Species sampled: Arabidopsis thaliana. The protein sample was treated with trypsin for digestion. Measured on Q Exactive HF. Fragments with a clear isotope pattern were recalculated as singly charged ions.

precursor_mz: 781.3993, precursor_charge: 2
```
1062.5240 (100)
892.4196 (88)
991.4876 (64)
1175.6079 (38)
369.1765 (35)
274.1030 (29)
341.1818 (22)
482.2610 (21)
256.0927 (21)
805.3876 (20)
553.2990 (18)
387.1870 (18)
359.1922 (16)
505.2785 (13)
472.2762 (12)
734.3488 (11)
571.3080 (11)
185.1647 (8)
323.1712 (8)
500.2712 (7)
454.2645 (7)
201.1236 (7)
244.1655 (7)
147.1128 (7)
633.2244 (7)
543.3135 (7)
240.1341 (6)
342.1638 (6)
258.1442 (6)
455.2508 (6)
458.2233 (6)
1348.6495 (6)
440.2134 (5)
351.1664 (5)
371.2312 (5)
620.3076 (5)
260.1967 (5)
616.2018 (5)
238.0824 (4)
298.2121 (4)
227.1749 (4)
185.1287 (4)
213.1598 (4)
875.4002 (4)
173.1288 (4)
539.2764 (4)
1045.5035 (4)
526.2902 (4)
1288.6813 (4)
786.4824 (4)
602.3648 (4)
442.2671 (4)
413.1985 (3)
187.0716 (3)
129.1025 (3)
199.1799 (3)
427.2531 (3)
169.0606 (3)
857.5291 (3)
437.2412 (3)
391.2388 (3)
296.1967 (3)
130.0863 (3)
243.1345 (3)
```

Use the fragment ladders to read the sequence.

The neutral mass is 1560.784 Da for the 2+ precursor at m/z 781.3993.

y series, C-terminal end first, starting from the mass of water plus a proton (19.018):
y1 147.1128: +128.0950 = K
y2 260.1967: +113.0839 = L/I
y3 391.2388: +131.0421 = M
y4 505.2785: +114.0397 = N
y5 620.3076: +115.0291 = D
y6 734.3488: +114.0412 = N
y7 805.3876: +71.0388 = A
y8 892.4196: +87.0320 = S
y9 991.4876: +99.0680 = V
y10 1062.5240: +71.0364 = A
y11 1175.6079: +113.0839 = L/I
y12 1288.6813: +113.0734 = L/I
From: last y ion; to: whole peptide (MH+); difference: 273.11 = perhaps C(+57.02) + L/I, or S + W (order unknown)

b series from the N-terminal end, starting value H+ (1.007):
b(n) 187.0716: +186.0643 = perhaps W, or A + D, or E + G (order unknown)
b(n) 274.1030: +87.0314 = S
b(n) 387.1870: +113.0840 = L/I
b(n) 500.2712: +113.0842 = L/I
b(n) 571.3080: +71.0368 = A

Partial sequence: [gap 186.0643]SLLAVSANDNMLK. L = Leu or Ile.

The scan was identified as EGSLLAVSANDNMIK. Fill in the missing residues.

EG accounts for the 186.0643 gap (calc. 186.064).
Calculated mass 1560.782 Da; observed 1560.784 Da.

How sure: 99%
Peak assignments:
* 129.1025 = y1-H2O
* 130.0863 = y1-NH3
* 147.1128 = y1
* 169.0606 = b2-H2O
* 173.1288 = SL-CO internal
* 185.1287 = LA internal
* 187.0716 = b2
* 199.1799 = LL-CO internal
* 201.1236 = SL internal
* 227.1749 = LL internal
* 240.1341 = GSL-H2O internal
* 256.0927 = b3-H2O
* 258.1442 = GSL internal
* 260.1967 = y2
* 274.1030 = b3
* 298.2121 = LLA internal
* 359.1922 = a4
* 369.1765 = b4-H2O
* 371.2312 = GSLL internal
* 387.1870 = b4
* 391.2388 = y3
* 472.2762 = a5
* 482.2610 = b5-H2O
* 500.2712 = b5
* 505.2785 = y4
* 543.3135 = a6
* 553.2990 = b6-H2O
* 571.3080 = b6
* 620.3076 = y5
* 734.3488 = y6
* 805.3876 = y7
* 875.4002 = y8-NH3
* 892.4196 = y8
* 991.4876 = y9
* 1045.5035 = y10-NH3
* 1062.5240 = y10
* 1175.6079 = y11
* 1288.6813 = y12